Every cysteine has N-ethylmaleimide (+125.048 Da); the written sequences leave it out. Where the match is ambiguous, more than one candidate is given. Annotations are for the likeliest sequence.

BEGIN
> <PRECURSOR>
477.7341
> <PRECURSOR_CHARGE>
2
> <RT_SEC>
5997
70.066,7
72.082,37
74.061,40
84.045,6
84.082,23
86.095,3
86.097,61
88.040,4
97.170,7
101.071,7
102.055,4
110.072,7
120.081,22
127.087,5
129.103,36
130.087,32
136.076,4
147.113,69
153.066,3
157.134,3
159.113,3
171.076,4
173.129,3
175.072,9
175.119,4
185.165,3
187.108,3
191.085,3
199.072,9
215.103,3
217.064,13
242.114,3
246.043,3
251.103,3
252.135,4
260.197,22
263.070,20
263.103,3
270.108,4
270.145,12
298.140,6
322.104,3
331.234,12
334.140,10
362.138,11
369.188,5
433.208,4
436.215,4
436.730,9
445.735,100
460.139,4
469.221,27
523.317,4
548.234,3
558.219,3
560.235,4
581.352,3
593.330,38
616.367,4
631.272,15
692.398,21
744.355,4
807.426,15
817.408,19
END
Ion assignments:
72.082  immonium V
84.082  immonium K-NH3
86.097  immonium L/I
88.040  immonium D
120.081  immonium F
129.103  y1-H2O
130.087  y1-NH3
147.113  y1
187.108  int. DV-CO
199.072  b2-CH4SO
215.103  int. DV
260.197  y2
263.070  b2
263.103  int. DF
298.140  b3-CH4SO
331.234  y3
334.140  a3
362.138  b3
433.208  int. VDFA
445.735  precursor-CH4SO^2+
469.221  precursor-NH3^2+
560.235  b5-CH4SO
593.330  y5
631.272  b6-CH4SO
692.398  y6
744.355  b7-CH4SO
807.426  y7
Candidate sequences:
* M(ox)DVDFAIK (99%)
Modified residues: oxidation on M1 | Theoretical neutral mass: 953.4528 Da | Precursor error: +0.9 ppm | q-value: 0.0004 | Precursor neutral mass: 953.454 Da

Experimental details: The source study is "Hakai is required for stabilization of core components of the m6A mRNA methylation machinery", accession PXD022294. Species sampled: Drosophila melanogaster. Conditions of this sample: strain: S2R+; material: cells; genotype: control knockdown (lacZ dsRNA). The proteins were cleaved with trypsin. These are HCD spectra acquired on Q Exactive Plus.